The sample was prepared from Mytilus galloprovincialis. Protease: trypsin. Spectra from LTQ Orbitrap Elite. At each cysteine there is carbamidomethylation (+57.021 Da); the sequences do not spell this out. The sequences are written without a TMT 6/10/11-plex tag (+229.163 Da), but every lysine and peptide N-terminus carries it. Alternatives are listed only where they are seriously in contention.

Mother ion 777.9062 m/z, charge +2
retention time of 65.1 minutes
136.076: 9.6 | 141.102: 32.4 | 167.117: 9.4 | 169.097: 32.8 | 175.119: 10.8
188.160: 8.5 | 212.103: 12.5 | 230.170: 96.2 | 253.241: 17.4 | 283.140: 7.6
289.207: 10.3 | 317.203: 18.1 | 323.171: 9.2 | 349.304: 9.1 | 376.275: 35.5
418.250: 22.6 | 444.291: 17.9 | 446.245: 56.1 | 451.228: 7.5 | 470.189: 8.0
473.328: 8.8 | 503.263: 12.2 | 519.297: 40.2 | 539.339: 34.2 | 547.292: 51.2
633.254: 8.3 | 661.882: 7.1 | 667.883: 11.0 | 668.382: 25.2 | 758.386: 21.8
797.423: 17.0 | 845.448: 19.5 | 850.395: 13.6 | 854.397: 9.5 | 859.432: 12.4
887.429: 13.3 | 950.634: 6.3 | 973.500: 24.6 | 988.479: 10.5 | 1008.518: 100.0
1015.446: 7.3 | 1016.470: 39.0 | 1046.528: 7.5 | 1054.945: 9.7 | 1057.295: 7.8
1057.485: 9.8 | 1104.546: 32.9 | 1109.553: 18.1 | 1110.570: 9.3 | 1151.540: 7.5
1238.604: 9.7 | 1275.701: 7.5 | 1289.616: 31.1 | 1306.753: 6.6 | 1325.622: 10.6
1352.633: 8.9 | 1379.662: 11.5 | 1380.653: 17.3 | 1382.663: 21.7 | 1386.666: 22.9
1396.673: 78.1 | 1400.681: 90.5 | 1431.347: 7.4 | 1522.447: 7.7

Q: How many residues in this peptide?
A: Residues: 9.

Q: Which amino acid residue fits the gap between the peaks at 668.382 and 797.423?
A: Observed difference: 129.041. Matching residue: glutamate (E). Residue mass: 129.043.

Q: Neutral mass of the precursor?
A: Subtract 1.00728 from the m/z and multiply the result by 2: 1553.798 Da.

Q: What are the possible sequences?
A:
1. SETPNEEYK [confident, 99%]

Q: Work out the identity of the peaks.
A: {"136.076": "imm Y", "230.170": "intact tag", "289.207": "a1", "317.203": "b1", "376.275": "y1", "418.250": "a2", "446.245": "b2", "470.189": "internal PNEE", "519.297": "a3", "539.339": "y2", "547.292": "b3", "633.254": "internal PNEEY", "668.382": "y3", "758.386": "b5", "797.423": "y4", "859.432": "a6", "887.429": "b6", "988.479": "a7", "1008.518": "y6", "1016.470": "b7", "1238.604": "y8"}